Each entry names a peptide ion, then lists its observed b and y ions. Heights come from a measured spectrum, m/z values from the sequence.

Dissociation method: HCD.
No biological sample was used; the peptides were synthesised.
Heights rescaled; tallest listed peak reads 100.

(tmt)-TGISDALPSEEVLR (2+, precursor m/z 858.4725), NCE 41
175.119 (int. 66) y1
288.203 (int. 10) y2
331.218 (int. 24) b1
387.271 (int. 23) y3
388.239 (int. 37) b2
501.323 (int. 20) b3
516.314 (int. 22) y4
588.355 (int. 9) b4
645.357 (int. 4) y5
703.382 (int. 100) b5
732.389 (int. 3) y6
774.419 (int. 64) b6
829.441 (int. 26) y7
887.504 (int. 41) b7
942.525 (int. 7) y8
1013.563 (int. 53) y9
1071.588 (int. 2) b9
1128.589 (int. 4) y10
1200.631 (int. 3) b10
1215.622 (int. 9) y11
1328.706 (int. 2) y12
1329.674 (int. 4) b11
1385.727 (int. 7) y13

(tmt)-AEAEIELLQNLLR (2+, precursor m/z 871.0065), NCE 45
175.119 (int. 74) y1
288.203 (int. 11) y2
301.207 (int. 42) b1
401.287 (int. 8) y3
430.250 (int. 57) b2
501.287 (int. 34) b3
515.330 (int. 8) y4
630.330 (int. 100) b4
643.389 (int. 4) y5
743.414 (int. 40) b5
756.473 (int. 5) y6
869.557 (int. 11) y7
872.456 (int. 78) b6
985.540 (int. 21) b7
998.599 (int. 4) y8
1098.624 (int. 4) b8
1111.683 (int. 5) y9
1240.726 (int. 1) y10
1311.763 (int. 4) y11
1440.806 (int. 1) y12
1566.894 (int. 1) b12

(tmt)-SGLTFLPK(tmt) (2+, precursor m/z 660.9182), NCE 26
317.202 (int. 10) b1
374.224 (int. 6) b2
376.276 (int. 6) y1
473.328 (int. 100) y2
487.308 (int. 22) b3
586.413 (int. 18) y3
588.355 (int. 20) b4
733.481 (int. 14) y4
735.424 (int. 28) b5
834.529 (int. 21) y5
848.508 (int. 67) b6
947.613 (int. 4) y6
1004.634 (int. 10) y7

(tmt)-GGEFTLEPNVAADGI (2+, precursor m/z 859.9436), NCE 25
189.123 (int. 4) y2
304.150 (int. 7) y3
375.187 (int. 6) y4
446.225 (int. 12) y5
473.256 (int. 2) b3
545.293 (int. 3) y6
620.324 (int. 4) b4
721.372 (int. 7) b5
756.389 (int. 32) y8
834.456 (int. 22) b6
885.431 (int. 5) y9
963.498 (int. 100) b7
1174.594 (int. 8) b9
1273.663 (int. 12) b10
1344.700 (int. 8) b11

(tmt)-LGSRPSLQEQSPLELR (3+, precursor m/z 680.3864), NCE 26
175.119 (int. 18) y1
288.203 (int. 82) y2
314.195 (int. 1) y5²⁺
322.208 (int. 12) b4²⁺
343.254 (int. 4) b1
414.250 (int. 1) b6²⁺
417.246 (int. 1) y3
470.793 (int. 2) b7²⁺
534.822 (int. 4) b8²⁺
599.343 (int. 15) b9²⁺
627.382 (int. 7) y5
663.372 (int. 9) b10²⁺
698.875 (int. 3) y12²⁺
706.888 (int. 19) b11²⁺
714.414 (int. 7) y6
755.415 (int. 1) b12²⁺
811.957 (int. 17) b13²⁺
842.473 (int. 9) y7
848.952 (int. 9) y15²⁺
876.478 (int. 100) b14²⁺
933.020 (int. 12) b15²⁺
971.516 (int. 4) y8
1099.574 (int. 3) y9
1396.743 (int. 3) y12

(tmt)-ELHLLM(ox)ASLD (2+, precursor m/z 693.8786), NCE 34
247.129 (int. 5) y2
334.161 (int. 2) y3
359.213 (int. 4) b1
405.198 (int. 2) y4
418.266 (int. 40) b5²⁺
472.297 (int. 8) b2
491.783 (int. 100) b6²⁺
527.302 (int. 41) b7²⁺
552.233 (int. 2) y5
570.818 (int. 22) b8²⁺
609.356 (int. 31) b3
627.360 (int. 2) b9²⁺
722.440 (int. 20) b4
835.524 (int. 16) b5
982.559 (int. 2) b6

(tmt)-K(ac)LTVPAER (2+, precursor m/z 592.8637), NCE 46
175.119 (int. 100) y1
304.162 (int. 6) y2
357.242 (int. 3) b4²⁺
375.199 (int. 4) y3
400.276 (int. 82) b1
441.287 (int. 3) b6²⁺
472.251 (int. 44) y4
513.360 (int. 45) b2
571.320 (int. 10) y5
614.407 (int. 74) b3
672.367 (int. 14) y6
713.476 (int. 26) b4
785.452 (int. 19) y7
881.566 (int. 3) b6
1010.608 (int. 2) b7